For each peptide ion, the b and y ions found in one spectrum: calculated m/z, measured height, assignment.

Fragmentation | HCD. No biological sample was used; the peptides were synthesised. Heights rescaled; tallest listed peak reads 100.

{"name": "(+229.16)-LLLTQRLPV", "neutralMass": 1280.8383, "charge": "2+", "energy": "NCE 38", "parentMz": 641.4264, "peak_mz": [215.139,328.223,343.254,456.338,477.819,484.324,534.361,569.422,582.887,612.383,670.470,713.430,798.529,826.515,939.599,954.630,1067.714], "rel": [50,6,53,38,100,4,26,31,6,8,15,13,9,19,37,3,2], "label": ["y2","y3","b1","b2","b6++","y4","b7++","b3","b8++","y5","b4","y6","b5","y7","y8","b6","b7"]}

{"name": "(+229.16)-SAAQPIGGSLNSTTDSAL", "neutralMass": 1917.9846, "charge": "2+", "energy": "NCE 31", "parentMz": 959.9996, "peak_mz": [290.171,317.202,388.239,459.276,587.335,607.293,684.388,797.472,854.493,911.515,998.547,1111.631,1225.674,1312.706,1332.664,1413.754], "rel": [2,3,7,19,100,2,8,59,15,11,17,24,19,13,7,8], "label": ["y3","b1","b2","b3","b4","y6","b5","b6","b7","b8","b9","b10","b11","b12","y14","b13"]}

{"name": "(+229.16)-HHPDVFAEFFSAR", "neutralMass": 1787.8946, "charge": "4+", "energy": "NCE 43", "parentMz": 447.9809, "peak_mz": [175.119,246.156,252.648,301.174,333.188,358.688,367.229,408.222,480.257,481.756,504.288,517.274,627.325,716.368,815.436], "rel": [18,5,10,2,30,100,30,26,22,8,36,2,5,5,2], "label": ["y1","y2","b2++","b3++","y3","b4++","b1","b5++","y4","b6++","b2","b7++","y5","b4","b5"]}

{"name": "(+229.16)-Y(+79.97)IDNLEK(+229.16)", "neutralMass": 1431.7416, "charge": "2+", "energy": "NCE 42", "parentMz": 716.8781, "peak_mz": [376.276,473.200,505.318,586.284,618.402,701.311,732.445,815.354,847.472,928.438,960.556,1057.480], "rel": [89,100,39,20,21,76,40,49,14,13,15,17], "label": ["y1","b1","y2","b2","y3","b3","y4","b4","y5","b5","y6","b6"]}

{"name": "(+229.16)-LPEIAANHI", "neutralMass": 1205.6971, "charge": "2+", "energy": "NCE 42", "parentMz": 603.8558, "peak_mz": [269.161,343.254,383.204,440.307,525.278,538.309,569.350,638.362,682.434,753.471,824.508,864.457,938.551], "rel": [51,100,6,3,4,2,76,1,49,47,28,3,24], "label": ["y2","b1","y3","b2","y5","b8++","b3","y6","b4","b5","b6","y8","b7"]}

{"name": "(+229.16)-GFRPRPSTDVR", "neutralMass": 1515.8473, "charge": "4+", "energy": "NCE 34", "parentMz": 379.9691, "peak_mz": [175.119,195.111,274.187,281.843,287.192,295.684,314.194,337.677,343.205,344.211,361.872,376.887,389.214,415.230,415.728,422.261,434.260,448.252,464.254,490.262,564.827,577.294,622.341,674.347], "rel": [22,1,100,4,11,23,3,3,1,2,2,4,21,84,1,2,11,4,19,9,1,7,2,8], "label": ["y1","y3++","y2","b5+++","b1","b3++","b6+++","y6++","b7+++","b4++","y9+++","b8+++","y3","b9+++","y7++","b5++","b2","b10+++","y8++","y4","b8++","y5","b9++","y6"]}

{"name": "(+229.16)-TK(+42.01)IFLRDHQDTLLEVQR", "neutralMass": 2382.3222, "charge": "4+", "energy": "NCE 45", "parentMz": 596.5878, "peak_mz": [175.119,251.165,303.178,331.218,402.246,470.940,501.323,509.282,515.834,531.289,573.348,614.407,641.877,644.373,705.906,757.457,761.476,763.420,858.504,1145.688], "rel": [54,5,14,14,51,12,58,20,19,79,100,29,48,63,11,22,20,32,9,6], "label": ["y1","b2++","y2","b1","y3","b9+++","b2","b10+++","b6++","y4","b7++","b3","b8++","y5","b9++","y6","b4","b10++","y7","b7"]}

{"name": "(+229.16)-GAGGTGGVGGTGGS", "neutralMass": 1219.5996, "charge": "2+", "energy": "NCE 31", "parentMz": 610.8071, "peak_mz": [106.050,163.071,220.093,321.140,358.229,378.162,415.250,435.183,472.272,534.252,573.319,630.341,648.295,687.362,786.431,843.452,900.474,1001.521,1058.543], "rel": [5,5,6,13,4,5,4,18,5,3,14,15,2,66,100,43,26,18,4], "label": ["y1","y2","y3","y4","b2","y5","b3","y6","b4","y7","b5","b6","y9","b7","b8","b9","b10","b11","b12"]}

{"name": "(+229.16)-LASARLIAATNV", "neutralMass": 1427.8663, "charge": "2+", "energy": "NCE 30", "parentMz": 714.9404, "peak_mz": [118.086,232.129,333.177,343.254,404.214,414.291,421.276,475.251,477.819,501.323,548.856,572.361,599.379,656.401,728.462,841.546,954.630,1015.589,1025.667,1086.627,1096.704,1197.752], "rel": [4,29,13,51,6,17,6,6,22,8,27,8,47,100,5,6,6,14,8,33,14,11], "label": ["y1","y2","y3","b1","y4","b2","b6++","y5","b7++","b3","b9++","b4","b10++","b11++","b5","b6","b7","y10","b8","y11","b9","b10"]}

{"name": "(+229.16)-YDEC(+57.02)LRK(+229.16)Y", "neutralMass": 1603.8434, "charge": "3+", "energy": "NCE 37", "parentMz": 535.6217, "peak_mz": [182.081,348.224,393.234,404.766,484.781,508.260,533.763,539.339,549.302,606.816,637.303,797.334,910.418,1066.519,1212.624], "rel": [4,2,10,5,30,92,17,68,100,26,61,45,12,3,2], "label": ["y1","y3++","b1","y4++","y5++","b2","b6++","y2","y6++","y7++","b3","b4","b5","b6","y7"]}

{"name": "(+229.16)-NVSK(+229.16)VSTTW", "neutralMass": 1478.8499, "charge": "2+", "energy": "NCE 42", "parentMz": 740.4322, "peak_mz": [205.097,306.145,344.213,443.282,444.289,493.824,530.314,537.340,587.863,638.387,887.571,950.551,986.640,1037.583,1073.672,1136.651], "rel": [14,10,100,55,46,20,41,37,14,7,8,9,4,10,4,11], "label": ["y1","y2","b1","b2","b4++","b5++","b3","b6++","b7++","b8++","b4","y6","b5","y7","b6","y8"]}